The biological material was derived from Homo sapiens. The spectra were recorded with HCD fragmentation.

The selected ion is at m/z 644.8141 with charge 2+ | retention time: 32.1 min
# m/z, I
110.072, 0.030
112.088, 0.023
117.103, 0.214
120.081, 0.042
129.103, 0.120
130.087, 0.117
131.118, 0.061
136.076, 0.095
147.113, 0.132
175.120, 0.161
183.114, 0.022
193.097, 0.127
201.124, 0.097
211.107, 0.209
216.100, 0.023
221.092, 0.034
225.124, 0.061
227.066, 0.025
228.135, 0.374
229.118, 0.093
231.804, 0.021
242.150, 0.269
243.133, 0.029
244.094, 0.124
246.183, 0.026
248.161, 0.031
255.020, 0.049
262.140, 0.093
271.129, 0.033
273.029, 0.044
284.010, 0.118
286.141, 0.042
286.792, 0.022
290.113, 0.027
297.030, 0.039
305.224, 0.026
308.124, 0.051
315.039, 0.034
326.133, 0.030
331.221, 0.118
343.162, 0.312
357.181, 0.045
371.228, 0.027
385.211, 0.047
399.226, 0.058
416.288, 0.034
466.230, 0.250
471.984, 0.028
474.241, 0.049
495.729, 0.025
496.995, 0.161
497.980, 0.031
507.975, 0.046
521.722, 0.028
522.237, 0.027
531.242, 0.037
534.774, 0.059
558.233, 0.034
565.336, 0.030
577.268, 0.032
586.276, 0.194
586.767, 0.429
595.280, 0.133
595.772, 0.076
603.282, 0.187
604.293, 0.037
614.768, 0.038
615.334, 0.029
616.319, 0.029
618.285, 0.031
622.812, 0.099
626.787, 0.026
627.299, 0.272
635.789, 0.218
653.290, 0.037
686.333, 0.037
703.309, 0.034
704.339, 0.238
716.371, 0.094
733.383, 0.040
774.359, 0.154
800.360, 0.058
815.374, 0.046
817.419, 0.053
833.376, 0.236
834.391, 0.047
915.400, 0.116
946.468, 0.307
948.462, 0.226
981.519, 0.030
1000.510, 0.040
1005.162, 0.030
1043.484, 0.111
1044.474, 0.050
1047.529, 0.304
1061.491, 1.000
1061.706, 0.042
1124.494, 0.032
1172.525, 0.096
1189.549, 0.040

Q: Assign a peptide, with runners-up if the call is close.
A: VQDLETHGFDK (very high, 99%)

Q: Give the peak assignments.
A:
  110.072 imm(H)
  120.081 imm(F)
  129.103 y1-H2O
  130.087 y1-NH3
  147.113 y1
  201.124 int DL-CO
  211.107 b2-NH3
  216.100 int QD-CO
  225.124 int LE-H2O
  228.135 b2
  229.118 int DL
  243.133 int LE
  244.094 int QD
  262.140 y2
  326.133 b3-NH3
  343.162 b3
  466.230 y4
  522.237 y9-H2O(2+)
  531.242 y9(2+)
  586.276 y10-H2O(2+)
  586.767 y10-NH3(2+)
  595.280 y10(2+)
  603.282 y5
  686.333 b6
  704.339 y6
  815.374 y7-H2O
  833.376 y7
  946.468 y8
  1043.484 y9-H2O
  1044.474 y9-NH3
  1061.491 y9
  1124.494 b10-H2O
  1172.525 y10-NH3
  1189.549 y10